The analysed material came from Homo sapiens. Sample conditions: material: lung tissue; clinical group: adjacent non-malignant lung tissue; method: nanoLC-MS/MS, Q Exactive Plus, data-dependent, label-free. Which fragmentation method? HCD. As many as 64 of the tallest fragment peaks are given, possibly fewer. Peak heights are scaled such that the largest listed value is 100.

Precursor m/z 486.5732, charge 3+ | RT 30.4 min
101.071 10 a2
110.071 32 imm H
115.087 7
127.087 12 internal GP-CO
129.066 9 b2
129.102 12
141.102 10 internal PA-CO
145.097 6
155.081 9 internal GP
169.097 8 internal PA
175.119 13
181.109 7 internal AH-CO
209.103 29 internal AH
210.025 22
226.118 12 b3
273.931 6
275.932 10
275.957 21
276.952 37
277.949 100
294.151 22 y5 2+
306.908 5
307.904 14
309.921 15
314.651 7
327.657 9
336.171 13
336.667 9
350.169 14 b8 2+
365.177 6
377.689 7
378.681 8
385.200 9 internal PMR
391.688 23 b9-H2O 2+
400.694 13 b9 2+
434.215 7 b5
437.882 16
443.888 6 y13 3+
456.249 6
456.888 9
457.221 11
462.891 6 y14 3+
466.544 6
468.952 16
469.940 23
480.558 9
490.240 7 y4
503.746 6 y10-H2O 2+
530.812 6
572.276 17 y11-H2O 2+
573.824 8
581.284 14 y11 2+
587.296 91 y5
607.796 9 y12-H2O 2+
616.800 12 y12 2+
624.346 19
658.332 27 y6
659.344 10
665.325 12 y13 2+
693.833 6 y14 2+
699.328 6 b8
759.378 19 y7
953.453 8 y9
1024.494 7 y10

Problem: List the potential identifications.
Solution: AGPAHAGHTAPMRPS
Probability: 99%